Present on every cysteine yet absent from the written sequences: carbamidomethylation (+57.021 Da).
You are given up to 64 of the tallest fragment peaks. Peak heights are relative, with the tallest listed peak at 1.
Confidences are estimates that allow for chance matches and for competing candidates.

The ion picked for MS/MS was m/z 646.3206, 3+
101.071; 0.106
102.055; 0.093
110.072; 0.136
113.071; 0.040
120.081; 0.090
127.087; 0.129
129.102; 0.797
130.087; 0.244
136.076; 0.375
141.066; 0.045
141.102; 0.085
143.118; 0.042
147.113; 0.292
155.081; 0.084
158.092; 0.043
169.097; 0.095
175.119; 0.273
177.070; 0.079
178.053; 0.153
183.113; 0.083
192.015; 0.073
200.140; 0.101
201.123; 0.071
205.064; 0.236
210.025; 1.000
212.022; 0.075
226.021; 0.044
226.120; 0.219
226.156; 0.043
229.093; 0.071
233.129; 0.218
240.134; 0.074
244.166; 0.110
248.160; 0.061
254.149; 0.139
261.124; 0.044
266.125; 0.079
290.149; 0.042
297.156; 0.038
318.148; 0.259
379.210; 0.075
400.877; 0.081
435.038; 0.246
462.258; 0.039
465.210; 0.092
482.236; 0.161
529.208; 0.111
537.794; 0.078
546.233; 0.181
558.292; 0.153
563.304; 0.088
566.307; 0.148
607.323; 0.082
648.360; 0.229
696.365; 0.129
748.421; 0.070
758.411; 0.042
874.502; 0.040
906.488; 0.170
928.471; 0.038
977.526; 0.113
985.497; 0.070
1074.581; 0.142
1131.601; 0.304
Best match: M[Oxidation]GLGGNPYGPAGTGKTESVK [secure, 99%]
Chemical formula: C82H133N23O29S; Calculated mass: 1935.9360 Da; Precursor mass error: +2.0 ppm; Matched intensity: 50%; Protein match: Cytoplasmic dynein 2 heavy chain 1 (DYNC2H1, Q8NCM8); Residues: 1681-1700; Order not shown by the fragments: M1-G2, G4-N6, P7-Y8, G12-T13, G14-K15, E17-V19
Interpreted peaks:
129.102 → y1-H2O
136.076 → imm Y
1131.601 → y12
147.113 → y1
318.148 → b3
130.087 → y1-NH3
205.064 → b2
226.120 → internal GPA
546.233 → b6
906.488 → y9
482.236 → b6-CH4SO
566.307 → y12++
1074.581 → y11
254.149 → b3-CH4SO
696.365 → y14++
977.526 → y10
529.208 → b6-NH3
102.055 → imm E
563.304 → y5
177.070 → a2
537.794 → y11++
229.093 → internal GGN
748.421 → y7
141.066 → b2-CH4SO
462.258 → y4

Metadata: Sample origin: Homo sapiens. The sample: material: ejaculated spermatozoa. The peptides result from digestion with trypsin. Spectra were acquired by HCD fragmentation.